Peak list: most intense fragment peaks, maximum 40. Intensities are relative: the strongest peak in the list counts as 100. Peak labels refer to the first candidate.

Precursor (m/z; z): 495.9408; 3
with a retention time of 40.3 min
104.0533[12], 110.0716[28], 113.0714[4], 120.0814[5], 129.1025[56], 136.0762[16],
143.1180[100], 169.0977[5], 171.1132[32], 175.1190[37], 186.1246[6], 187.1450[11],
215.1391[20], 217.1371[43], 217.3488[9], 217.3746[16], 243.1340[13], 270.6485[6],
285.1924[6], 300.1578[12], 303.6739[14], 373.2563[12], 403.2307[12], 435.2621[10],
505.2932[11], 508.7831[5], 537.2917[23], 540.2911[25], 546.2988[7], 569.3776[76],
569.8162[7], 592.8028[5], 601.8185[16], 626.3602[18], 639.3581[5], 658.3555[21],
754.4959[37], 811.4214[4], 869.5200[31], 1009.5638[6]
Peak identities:
| m/z | ion |
|---|---|
| 143.1180 | a(2) |
| 569.3776 | y(5) |
| 175.1190 | y(1) |
| 754.4959 | y(7) |
| 171.1132 | b(2) |
| 869.5200 | y(8) |
| 537.2917 | y(10)++ |
| 658.3555 | y(12)++ |
| 215.1391 | int. LE-CO |
| 626.3602 | y(12)-CH4SO++ |
| 601.8185 | y(11)++ |
| 243.1340 | int. LE |
| 104.0533 | imm. M |
| 300.1578 | int. LEG |
| 373.2563 | y(3) |
| 505.2932 | y(10)-CH4SO++ |
| 435.2621 | y(8)++ |
| 569.8162 | y(11)-CH4SO++ |
| 186.1246 | int. GK |
| 285.1924 | y(5)++ |
| 508.7831 | y(9)++ |
| 592.8028 | y(11)-H2O++ |
Peptide candidates: {"AVLEGM(+15.99)N(+0.98)GKPVVVR": "very strong, 99%"}
PTMs: oxidation on M6 and deamidation on N7 | Molecular formula: C64H112N18O20S | Calculated mass: 1484.8021 Da | Bond coverage: 9 of 13 | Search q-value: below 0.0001 | Neutral mass: 1484.801 Da

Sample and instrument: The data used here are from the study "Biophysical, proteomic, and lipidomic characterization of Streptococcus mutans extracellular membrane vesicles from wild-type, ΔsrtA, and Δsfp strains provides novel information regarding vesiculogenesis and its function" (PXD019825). Species: Streptococcus mutans serotype C. Conditions of this sample: material: cytoplasmic membrane; medium: Terleckyj defined medium; genotype: wild type. Digestion protease: trypsin. The mass spectrometer was Q Exactive HF.